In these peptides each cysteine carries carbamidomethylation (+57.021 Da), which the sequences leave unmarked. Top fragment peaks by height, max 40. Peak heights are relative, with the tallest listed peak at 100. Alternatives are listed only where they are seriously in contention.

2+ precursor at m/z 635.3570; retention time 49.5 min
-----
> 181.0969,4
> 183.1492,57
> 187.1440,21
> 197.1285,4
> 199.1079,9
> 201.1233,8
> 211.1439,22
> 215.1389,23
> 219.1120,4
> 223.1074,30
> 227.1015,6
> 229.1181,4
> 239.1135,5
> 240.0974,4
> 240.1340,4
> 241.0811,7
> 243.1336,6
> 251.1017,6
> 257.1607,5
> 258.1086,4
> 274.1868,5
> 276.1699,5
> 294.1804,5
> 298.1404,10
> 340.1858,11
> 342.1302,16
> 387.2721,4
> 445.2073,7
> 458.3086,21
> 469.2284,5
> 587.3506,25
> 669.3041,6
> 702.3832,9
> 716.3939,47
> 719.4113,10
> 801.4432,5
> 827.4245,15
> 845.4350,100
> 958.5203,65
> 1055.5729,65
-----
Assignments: 274.1868 is y(2); 387.2721 is y(3); 458.3086 is y(4); 587.3506 is y(5); 294.1804 is y(5)++; 716.3939 is y(6); 845.4350 is y(7); 958.5203 is y(8); 1055.5729 is y(9); 215.1389 is b(2); 257.1607 is y(2)-NH3; 827.4245 is y(7)-H2O; 197.1285 is b(2)-H2O; 187.1440 is a(2); 181.0969 is TP-H2O internal; 183.1492 is PL-CO internal; 199.1079 is TP internal; 211.1439 is PL internal; 243.1336 is LE internal; 340.1858 is PLE internal; 469.2284 is PLEE internal; 669.3041 is PLEEEA internal
Peptide: ITPLEEEALVR
Posterior probability: 0.99
Runners-up: none
Mods: none | Formula: C56H96N14O19 | Monoisotopic mass: 1268.6976 Da | Precursor mass error: +1.4 ppm | Share of listed intensity explained: 79% | From protein: Uncharacterized protein (LMXM_36_5290, E9ATW3) | Residues: 91-101 | Species: Leishmania mexicana | Measured neutral mass: 1268.699 Da

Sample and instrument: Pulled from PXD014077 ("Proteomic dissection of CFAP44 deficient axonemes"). The sample under study is from Leishmania mexicana MHOM/GT/2001/U1103. The protein sample was treated with trypsin for digestion. How were the spectra acquired? On Q Exactive, using HCD.